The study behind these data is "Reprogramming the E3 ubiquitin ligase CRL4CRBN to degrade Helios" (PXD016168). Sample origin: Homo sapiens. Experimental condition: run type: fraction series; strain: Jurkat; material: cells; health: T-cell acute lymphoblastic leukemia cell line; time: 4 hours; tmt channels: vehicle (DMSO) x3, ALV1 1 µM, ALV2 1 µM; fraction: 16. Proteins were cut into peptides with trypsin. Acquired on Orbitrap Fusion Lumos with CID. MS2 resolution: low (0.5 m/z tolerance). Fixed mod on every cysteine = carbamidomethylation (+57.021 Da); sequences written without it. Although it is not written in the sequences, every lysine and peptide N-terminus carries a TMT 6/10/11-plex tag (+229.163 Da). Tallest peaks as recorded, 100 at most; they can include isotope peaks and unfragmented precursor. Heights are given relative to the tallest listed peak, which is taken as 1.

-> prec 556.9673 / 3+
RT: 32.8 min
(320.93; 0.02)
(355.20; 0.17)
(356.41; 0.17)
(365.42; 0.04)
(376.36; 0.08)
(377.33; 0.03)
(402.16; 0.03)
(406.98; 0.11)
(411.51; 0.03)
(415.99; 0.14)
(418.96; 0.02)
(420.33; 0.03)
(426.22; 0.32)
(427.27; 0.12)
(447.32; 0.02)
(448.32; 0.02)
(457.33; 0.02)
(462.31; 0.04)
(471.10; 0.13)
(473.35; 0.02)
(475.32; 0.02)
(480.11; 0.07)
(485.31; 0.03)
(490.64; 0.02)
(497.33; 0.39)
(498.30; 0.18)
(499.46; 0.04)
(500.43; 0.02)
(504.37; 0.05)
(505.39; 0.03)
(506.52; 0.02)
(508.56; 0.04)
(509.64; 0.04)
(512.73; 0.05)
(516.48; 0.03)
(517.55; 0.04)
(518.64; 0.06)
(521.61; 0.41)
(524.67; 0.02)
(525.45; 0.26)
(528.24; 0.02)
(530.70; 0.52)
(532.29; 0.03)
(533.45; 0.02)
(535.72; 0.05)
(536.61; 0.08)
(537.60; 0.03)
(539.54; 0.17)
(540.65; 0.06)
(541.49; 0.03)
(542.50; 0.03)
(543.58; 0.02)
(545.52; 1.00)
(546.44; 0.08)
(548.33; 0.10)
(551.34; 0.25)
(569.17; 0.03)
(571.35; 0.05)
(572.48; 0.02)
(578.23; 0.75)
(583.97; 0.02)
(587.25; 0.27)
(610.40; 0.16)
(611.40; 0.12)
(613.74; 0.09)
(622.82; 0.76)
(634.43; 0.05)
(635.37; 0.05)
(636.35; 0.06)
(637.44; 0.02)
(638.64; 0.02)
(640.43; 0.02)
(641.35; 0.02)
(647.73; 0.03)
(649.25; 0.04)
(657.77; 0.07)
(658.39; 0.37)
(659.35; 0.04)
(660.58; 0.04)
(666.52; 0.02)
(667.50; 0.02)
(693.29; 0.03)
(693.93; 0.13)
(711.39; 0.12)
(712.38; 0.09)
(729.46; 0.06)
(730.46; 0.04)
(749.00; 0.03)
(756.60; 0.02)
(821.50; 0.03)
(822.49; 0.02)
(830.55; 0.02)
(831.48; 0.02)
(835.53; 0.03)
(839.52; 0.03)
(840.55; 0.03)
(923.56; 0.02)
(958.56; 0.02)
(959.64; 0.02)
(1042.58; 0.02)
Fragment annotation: 355.20: y3 +AQH, 426.22: y4 +A, 497.33: y5 +A, 610.40: y6 +I, 711.39: y7 +T, 356.41: y7(2+), 839.52: y8 +Q, 420.33: y8(2+), 571.35: b4, 658.39: b5 +S, 729.46: b6 +A, 415.99: b7(2+) +T, 958.56: b8 +Q, 530.70: b9(2+) +T, 587.25: b10(2+) +I, 622.82: b11(2+) +A, 641.35: b5-NH3, 406.98: b7-H2O(2+), 521.61: b9-H2O(2+), 471.10: y9(2+) or b8-H2O(2+), 551.34: precursor-H2O(3+), 427.27: y4 13C, 498.30: y5 13C, 659.35: b5 13C
Best hit: QAAASATQTIAAAQH - very strong, 99%
Modifications: only the fixed ones
Theoretical neutral mass: 1667.8794 Da
Bonds covered: 9 of 14
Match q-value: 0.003
Protein: Talin-1 (TLN1, Q9Y490)
Position in protein: 923-937
Neutral mass: 1667.880 Da
Specificity: one end was not made by the enzyme
Stretches of unproven order: Q1-A4, A13-H15